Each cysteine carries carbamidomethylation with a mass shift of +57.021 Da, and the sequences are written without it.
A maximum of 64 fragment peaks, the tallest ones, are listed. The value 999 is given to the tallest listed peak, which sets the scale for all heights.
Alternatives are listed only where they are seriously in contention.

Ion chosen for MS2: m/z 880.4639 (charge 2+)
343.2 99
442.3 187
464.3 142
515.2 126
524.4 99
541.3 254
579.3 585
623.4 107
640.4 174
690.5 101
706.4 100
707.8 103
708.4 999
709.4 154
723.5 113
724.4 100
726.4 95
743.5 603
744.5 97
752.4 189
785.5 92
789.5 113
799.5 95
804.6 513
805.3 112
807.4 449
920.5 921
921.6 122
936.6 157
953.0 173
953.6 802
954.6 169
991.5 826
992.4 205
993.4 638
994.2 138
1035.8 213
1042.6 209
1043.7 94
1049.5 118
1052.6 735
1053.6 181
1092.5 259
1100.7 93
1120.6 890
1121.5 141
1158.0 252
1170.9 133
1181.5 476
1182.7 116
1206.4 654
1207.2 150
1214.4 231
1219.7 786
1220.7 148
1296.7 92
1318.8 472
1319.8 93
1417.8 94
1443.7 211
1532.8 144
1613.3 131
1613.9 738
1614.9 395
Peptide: NLDVVVEAIVEDM[Oxidation]GIK
Posterior probability: 99%
Mods: oxidation on M13; Elemental formula: C76H130N18O27S; Error: +3.3 ppm; Share of listed intensity explained: 65%; Bond coverage: 13 of 15; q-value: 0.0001; Stretches of unproven order: N1-L2, G14-I15
Annotation:
| m/z | ion |
|---|---|
| 464.3 | y4 |
| 579.3 | y5 |
| 708.4 | y6 |
| 807.4 | y7 |
| 920.5 | y8 |
| 991.5 | y9 |
| 1120.6 | y10 |
| 1219.7 | y11 |
| 1318.8 | y12 |
| 1417.8 | y13 |
| 1532.8 | y14 |
| 343.2 | b3 |
| 442.3 | b4 |
| 541.3 | b5 |
| 640.4 | b6 |
| 953.6 | b9 |
| 1052.6 | b10 |
| 1296.7 | b12 |
| 1443.7 | b13 |
| 1613.9 | b15 |
| 789.5 | y7-H2O |
| 524.4 | b5-NH3 |
| 623.4 | b6-NH3 |
| 752.4 | b7-NH3 |
| 936.6 | b9-NH3 |
| 709.4 | y6 isotope |
| 921.6 | y8 isotope |
| 954.6 | b9 isotope |
| 992.4 | y9 isotope |
| 1053.6 | b10 isotope |
| 1121.5 | y10 isotope |
| 1220.7 | y11 isotope |
| 1319.8 | y12 isotope |
| 1614.9 | b15 isotope |

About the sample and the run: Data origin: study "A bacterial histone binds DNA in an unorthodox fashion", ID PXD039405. Recorded for this sample: organism: Bdellovibrio bacteriovorus; material: cells; extract: sucrose gradient top fraction (soluble cytosolic proteins); method: LTQ Orbitrap Velos, CID, 120 min stepped gradient. Enzymatic digestion was performed using trypsin. For these spectra the fragmentation method was CID. Fragment m/z values are accurate only to about 0.5.